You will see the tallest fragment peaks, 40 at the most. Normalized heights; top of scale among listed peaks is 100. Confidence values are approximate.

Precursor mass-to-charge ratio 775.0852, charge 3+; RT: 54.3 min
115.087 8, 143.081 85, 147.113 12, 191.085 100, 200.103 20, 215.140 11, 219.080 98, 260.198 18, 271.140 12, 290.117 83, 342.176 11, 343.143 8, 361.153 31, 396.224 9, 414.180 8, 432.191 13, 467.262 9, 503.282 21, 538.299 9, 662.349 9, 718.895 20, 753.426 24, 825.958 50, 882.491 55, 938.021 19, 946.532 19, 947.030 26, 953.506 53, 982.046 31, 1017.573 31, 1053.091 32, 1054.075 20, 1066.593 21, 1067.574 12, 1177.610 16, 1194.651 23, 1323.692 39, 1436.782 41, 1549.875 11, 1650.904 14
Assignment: SMAAAQLTILEQIAEHINEIK
Reliability: 99%
PTMs: none | Calculated mass: 2322.2253 Da | Error: +3.6 ppm | Bonds covered: 16 of 20 | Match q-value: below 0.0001 | From protein: Glutamine synthetase catalytic region (Celly_2397, F0RH10) | Neutral mass: 2322.234 Da | Order not fixed by the main ion series: S1-M2, A14-E15, H16-I17, N18-E19
Fragment ions: 115.09 = int. AA-CO; 143.08 = int. AA; 147.11 = y(1); 191.09 = a(2); 200.10 = int. AQ; 215.14 = int. LT; 219.08 = b(2); 260.20 = y(2); 271.14 = int. AAQ; 290.12 = b(3); 342.18 = int. AAAQ; 343.14 = b(4)-H2O; 361.15 = b(4); 414.18 = b(5)-H2O; 432.19 = b(5); 503.28 = y(4); 662.35 = y(11)^2+; 718.90 = y(12)^2+; 753.43 = y(6); 825.96 = y(14)^2+; 882.49 = y(15)^2+; 938.02 = y(16)-NH3^2+; 946.53 = y(16)^2+; 947.03 = y(16)^2+ M+1; 953.51 = y(8); 982.05 = y(17)^2+; 1017.57 = y(18)^2+; 1053.09 = y(19)^2+; 1066.59 = y(9); 1177.61 = y(10)-NH3; 1194.65 = y(10); 1323.69 = y(11); 1436.78 = y(12); 1549.88 = y(13); 1650.90 = y(14)

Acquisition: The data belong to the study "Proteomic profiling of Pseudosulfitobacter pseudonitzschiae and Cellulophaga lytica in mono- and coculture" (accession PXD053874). Species listed for the study: Cellulophaga lytica and Pseudosulfitobacter pseudonitzschiae. Conditions of this sample: material: cells from agar colonies; medium: RMAR agar (1.2% agar). Digestion enzyme: trypsin. Instrument: Orbitrap Exploris 480 (fragmentation by HCD).